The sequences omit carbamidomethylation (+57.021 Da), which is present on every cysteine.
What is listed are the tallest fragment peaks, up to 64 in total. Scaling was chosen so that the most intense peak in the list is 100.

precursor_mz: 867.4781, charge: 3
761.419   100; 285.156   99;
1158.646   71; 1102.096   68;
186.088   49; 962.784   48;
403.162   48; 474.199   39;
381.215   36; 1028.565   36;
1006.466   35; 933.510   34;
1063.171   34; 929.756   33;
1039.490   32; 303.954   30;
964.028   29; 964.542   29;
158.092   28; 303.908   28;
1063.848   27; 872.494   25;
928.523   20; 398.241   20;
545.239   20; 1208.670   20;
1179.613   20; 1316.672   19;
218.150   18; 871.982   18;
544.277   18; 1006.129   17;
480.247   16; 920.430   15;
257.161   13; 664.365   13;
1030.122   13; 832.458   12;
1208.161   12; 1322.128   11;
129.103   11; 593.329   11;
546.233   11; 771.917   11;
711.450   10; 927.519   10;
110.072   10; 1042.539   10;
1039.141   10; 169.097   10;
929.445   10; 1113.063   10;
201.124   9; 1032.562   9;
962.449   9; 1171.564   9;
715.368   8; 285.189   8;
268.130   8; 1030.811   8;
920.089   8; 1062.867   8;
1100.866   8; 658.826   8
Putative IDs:
1) NAVLFEAISLIIHHDSEPNLLVR - 0.99
Formula: C118H190N32O34 | Theoretical neutral mass: 2599.4122 Da | Explained intensity: 42% | Backbone bonds with an ion: 13 of 22 | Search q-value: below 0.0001 | Source protein: AP-2 complex subunit alpha-2 (Ap2a2, P17427) | Organism: Mus musculus | Order not shown by the fragments: N1-A2, S9-L10, S16-E17, P18-R23
Ion assignments: b3 = 285.156 | y20++ = 1158.646 | y19++ = 1102.096 | b2 = 186.088 | b4-NH3 = 381.215 | y18++ = 1028.565 | y17++ = 964.028 | a2 = 158.092 | y16++ = 928.523 | b4 = 398.241 | y21++ M+1 = 1208.670 | y10 = 1179.613 | y11 = 1316.672 | y15++ = 871.982 | a3 = 257.161 | y21++ = 1208.161 | y13++ = 771.917 | y6 = 711.450 | y8 = 927.519 | imm. H = 110.072 | y9 = 1042.539 | int(IS) = 201.124 | b3-NH3 = 268.130

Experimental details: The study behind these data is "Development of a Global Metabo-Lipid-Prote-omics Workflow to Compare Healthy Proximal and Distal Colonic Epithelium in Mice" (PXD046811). The specimen is from Mus musculus. Experimental condition: genotype: wild type; health: healthy. Protease: trypsin. Recorded with HCD fragmentation (instrument: Q Exactive HF-X).